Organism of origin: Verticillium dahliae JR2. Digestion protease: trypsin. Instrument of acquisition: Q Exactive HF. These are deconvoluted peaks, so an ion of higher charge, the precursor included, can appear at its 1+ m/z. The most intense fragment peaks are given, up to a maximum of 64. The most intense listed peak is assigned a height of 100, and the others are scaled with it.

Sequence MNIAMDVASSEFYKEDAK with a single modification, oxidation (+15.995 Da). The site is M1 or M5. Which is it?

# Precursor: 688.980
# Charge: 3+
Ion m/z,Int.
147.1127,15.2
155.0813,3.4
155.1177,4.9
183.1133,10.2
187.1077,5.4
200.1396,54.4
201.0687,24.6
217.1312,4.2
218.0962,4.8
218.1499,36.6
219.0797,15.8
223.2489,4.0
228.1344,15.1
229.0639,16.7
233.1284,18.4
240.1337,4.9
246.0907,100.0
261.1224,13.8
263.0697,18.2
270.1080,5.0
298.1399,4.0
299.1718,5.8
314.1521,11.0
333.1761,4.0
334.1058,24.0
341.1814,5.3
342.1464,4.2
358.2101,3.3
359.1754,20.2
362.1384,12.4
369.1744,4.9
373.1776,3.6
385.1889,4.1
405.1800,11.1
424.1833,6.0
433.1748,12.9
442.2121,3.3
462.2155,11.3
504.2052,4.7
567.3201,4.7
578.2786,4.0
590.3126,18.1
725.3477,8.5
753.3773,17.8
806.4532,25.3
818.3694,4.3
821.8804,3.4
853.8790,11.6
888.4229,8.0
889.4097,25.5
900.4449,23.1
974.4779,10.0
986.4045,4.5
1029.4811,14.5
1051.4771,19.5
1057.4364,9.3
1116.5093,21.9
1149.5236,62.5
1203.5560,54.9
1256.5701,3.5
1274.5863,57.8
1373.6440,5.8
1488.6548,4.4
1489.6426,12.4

The modification is on M5: MNIAM[Oxidation]DVASSEFYKEDAK. Take b2 at 246.0907, b3 at 359.1754 and y15(2+) at 853.8790: this evidence fits M5 and not M1.

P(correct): 0.99
Labelled peaks:
ion	m/z
y1	147.1127
y2	218.1499
y3	333.1761
y4	462.2155
y5	590.3126
y6	753.3773
y7	900.4449
y8	1029.4811
y9	1116.5093
y10	1203.5560
y11	1274.5863
y12	1373.6440
y14(2+)	818.3694
y15(2+)	853.8790
b2	246.0907
b3	359.1754
y2-H2O	200.1396
y7-NH3(2+)	442.2121
y11-H2O	1256.5701
y15-CH4SO(2+)	821.8804
b2-NH3	229.0639
b3-NH3	342.1464
a2	218.0962
internal-AM[Oxidation]	219.0797
internal-NI	228.1344
internal-M[Oxidation]D	263.0697
internal-NIA	299.1718
internal-AM[Oxidation]D	334.1058
internal-M[Oxidation]DV	362.1384
internal-AM[Oxidation]DV	433.1748